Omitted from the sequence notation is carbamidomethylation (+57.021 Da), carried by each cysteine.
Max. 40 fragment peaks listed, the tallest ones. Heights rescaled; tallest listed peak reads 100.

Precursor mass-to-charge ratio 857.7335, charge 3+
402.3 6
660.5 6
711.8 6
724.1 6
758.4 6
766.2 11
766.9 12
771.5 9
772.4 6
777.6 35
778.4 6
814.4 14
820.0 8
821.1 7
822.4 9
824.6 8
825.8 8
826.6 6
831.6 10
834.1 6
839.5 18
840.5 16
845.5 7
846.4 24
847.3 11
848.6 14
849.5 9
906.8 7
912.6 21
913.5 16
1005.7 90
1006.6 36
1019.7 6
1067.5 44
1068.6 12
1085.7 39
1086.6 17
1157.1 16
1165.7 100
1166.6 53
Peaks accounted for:
mz,ion
402.3,b3
660.5,b13++
724.1,y20+++
906.8,y17++
1005.7,y19++
1085.7,y20++
1165.7,y21++
Match: LQCCPTSDGSAAAILCSEEFVKK
Estimated probability: 90%
Modifications: only the fixed ones; Formula: C107H175N29O38S3; Calculated mass: 2570.1815 Da; Precursor mass error: -1.1 ppm; Bond coverage: 5 of 22

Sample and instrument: The sample under study is from Magallana gigas. Sample details: material: gill mitochondria; extract: phosphoprotein-enriched mitochondrial proteins. The proteins were cleaved with trypsin. Fragment masses are of low resolution, good to about 0.5 m/z.